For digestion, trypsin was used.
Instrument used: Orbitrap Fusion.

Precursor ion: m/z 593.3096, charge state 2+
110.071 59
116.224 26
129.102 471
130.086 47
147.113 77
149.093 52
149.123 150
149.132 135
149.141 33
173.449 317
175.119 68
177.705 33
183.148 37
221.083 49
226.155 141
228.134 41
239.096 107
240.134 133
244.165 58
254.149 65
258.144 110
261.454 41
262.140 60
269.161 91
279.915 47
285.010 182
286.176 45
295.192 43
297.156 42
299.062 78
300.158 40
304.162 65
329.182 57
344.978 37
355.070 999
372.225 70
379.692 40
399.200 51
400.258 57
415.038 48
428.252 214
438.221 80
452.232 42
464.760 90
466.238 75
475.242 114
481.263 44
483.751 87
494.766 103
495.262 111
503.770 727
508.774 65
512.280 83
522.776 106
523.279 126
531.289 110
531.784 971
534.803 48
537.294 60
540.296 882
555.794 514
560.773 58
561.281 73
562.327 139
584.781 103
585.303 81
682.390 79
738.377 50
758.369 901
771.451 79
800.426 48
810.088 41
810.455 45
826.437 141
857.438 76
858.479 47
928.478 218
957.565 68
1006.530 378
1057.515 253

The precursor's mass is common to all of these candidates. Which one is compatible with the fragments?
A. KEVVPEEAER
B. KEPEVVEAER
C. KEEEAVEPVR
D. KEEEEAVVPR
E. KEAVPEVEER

Select E (KEAVPEVEER). A count of matched b and y ions gives 6 for A, 6 for B, 4 for C, 4 for D and 10 for E.

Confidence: 99%
What each peak is: y1 at 175.119 | b2-H2O at 240.134 | b5-H2O^2+ at 254.149 | b2 at 258.144 | y2 at 304.162 | b3 at 329.182 | y6^2+ at 379.692 | a4 at 400.258 | b4 at 428.252 | y6 at 758.369 | y7 at 857.438 | y8 at 928.478 | y9 at 1057.515